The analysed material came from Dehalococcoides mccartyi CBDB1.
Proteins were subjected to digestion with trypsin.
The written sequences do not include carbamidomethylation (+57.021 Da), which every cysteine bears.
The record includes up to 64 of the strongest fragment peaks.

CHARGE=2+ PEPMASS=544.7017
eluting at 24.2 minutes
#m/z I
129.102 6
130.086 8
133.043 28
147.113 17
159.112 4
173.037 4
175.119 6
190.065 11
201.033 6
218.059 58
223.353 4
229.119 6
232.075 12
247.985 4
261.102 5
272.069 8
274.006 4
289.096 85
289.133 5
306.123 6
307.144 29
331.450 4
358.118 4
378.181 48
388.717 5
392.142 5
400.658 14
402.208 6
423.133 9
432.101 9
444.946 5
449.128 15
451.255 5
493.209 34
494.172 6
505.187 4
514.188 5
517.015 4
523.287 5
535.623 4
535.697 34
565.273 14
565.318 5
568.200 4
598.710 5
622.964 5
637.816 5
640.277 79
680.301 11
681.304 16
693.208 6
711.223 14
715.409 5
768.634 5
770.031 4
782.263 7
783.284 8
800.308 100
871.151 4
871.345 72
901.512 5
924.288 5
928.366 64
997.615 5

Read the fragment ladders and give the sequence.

The precursor is at m/z 544.7017, its charge is 2+, and its neutral mass is 1087.389 Da.

y ladder, starting at 19.018 for water plus a proton, read from the C-terminus:
y1 147.113: +128.095 = K
y2 307.144: +160.031 = C(+57.02)
y3 378.181: +71.037 = A
y4 493.209: +115.028 = D
y5 640.277: +147.068 = F
y6 800.308: +160.031 = C(+57.02)
y7 871.345: +71.037 = A
y8 928.366: +57.021 = G
Delta mass, final y ion to intact peptide (MH+): 160.03 = C(+57.02)

b ions: N-terminus first, starting mass one proton (1.007):
b2 218.059: +217.052 = possibly C(+57.02) + G
b3 289.096: +71.037 = A
b4 449.128: +160.032 = C(+57.02)
b6 711.223: +262.095 = possibly D + F, or M + M
b7 782.263: +71.040 = A
How far from the last b ion to MH+ minus water? 288.12 = possibly C(+57.02) + K

The peptide in the match is CGACFDACK, at 1087.389 Da by calculation.

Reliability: confident, 99%
Ions assigned:
  129.102 y1-H2O
  130.086 y1-NH3
  133.043 a1
  147.113 y1
  190.065 a2
  218.059 b2
  232.075 internal AC
  261.102 a3
  289.096 b3
  289.133 y2-H2O
  307.144 y2
  378.181 y3
  392.142 y6-NH3²⁺
  400.658 y6²⁺
  423.133 internal CFD
  449.128 b4
  493.209 y4
  494.172 internal ACFD
  535.697 precursor-H2O²⁺
  640.277 y5
  693.208 b6-H2O
  711.223 b6
  782.263 b7
  783.284 y6-NH3
  800.308 y6
  871.345 y7
  924.288 b8-H2O
  928.366 y8